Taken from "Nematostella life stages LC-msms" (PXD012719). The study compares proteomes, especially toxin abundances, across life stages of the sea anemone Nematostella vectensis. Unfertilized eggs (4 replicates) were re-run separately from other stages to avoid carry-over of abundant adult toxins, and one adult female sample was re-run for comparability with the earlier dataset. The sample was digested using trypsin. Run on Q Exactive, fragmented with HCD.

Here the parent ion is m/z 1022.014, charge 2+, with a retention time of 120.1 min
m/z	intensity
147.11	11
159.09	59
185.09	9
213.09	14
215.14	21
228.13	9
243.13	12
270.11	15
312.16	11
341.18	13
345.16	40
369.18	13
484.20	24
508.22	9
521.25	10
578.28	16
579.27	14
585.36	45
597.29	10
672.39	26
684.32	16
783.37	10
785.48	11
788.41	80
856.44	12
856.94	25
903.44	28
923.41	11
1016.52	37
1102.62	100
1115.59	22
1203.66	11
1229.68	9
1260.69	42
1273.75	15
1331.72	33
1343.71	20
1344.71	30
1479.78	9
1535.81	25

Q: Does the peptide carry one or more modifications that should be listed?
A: No modifications to list.

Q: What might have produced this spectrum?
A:
1. TGWYGFAGTPGYLSPEVLK (prob. 99%)

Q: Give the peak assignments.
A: {"147.11": "y1", "159.09": "W immonium", "185.09": "internal SP", "345.16": "b3", "508.22": "b4", "585.36": "y5", "672.39": "y6", "785.48": "y7", "923.41": "b9-H2O", "1102.62": "y10", "1203.66": "y11", "1260.69": "y12", "1331.72": "y13", "1535.81": "y15"}

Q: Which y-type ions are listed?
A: y1, y5, y6, y7, y10, y11, y12, y13 and y15.

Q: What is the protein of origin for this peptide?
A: calcium/calmodulin-dependent protein kinase (NEMVEDRAFT_v1g220432, A7T0H5), residues 168 to 186.

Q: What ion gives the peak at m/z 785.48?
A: For m/z 785.48, the assignment is y7: the last 7 residues (LSPEVLK), charge 1+.